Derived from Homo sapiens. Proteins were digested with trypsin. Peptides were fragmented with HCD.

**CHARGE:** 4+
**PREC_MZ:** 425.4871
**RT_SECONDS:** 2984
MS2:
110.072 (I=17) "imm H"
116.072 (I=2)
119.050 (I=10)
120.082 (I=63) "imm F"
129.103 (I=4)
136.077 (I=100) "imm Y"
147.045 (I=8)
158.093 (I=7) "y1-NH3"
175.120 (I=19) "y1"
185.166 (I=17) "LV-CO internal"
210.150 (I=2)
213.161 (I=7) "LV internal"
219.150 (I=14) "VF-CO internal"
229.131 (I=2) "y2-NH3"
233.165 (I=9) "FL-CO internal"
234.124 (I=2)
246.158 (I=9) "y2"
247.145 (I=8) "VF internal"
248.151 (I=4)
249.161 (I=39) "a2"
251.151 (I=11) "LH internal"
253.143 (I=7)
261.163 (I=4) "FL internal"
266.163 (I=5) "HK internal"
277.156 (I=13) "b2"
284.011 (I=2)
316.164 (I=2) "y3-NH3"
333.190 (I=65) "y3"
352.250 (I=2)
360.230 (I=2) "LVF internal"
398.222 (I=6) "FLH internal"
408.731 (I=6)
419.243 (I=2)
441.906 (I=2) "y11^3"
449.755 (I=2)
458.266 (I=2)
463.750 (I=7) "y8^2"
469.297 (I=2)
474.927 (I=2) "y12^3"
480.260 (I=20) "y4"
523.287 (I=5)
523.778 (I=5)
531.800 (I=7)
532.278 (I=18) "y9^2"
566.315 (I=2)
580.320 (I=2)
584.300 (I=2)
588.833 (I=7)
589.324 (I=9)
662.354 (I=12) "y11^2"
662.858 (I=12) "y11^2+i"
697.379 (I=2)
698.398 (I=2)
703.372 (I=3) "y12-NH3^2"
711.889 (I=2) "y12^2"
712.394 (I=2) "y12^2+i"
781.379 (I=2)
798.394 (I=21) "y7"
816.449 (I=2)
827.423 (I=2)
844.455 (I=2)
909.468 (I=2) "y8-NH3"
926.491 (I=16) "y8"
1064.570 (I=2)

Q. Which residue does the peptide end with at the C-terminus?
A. The residue is arginine (R).

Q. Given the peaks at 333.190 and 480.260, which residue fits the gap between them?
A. The distance between the peaks is 147.070, which fits the residue mass of phenylalanine (F), 147.068.

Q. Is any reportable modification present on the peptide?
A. The answer is no.

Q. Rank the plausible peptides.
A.
* YLVFLHKGNFFSAR: 99%

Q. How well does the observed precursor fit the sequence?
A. Calculated m/z: 425.4833; error: +8.9 ppm.

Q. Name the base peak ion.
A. m/z 136.077 is labelled imm Y, which refers to the immonium ion of tyrosine.

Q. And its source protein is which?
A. C-C chemokine receptor-like 2 (CCRL2, O00421), residues 129 to 142.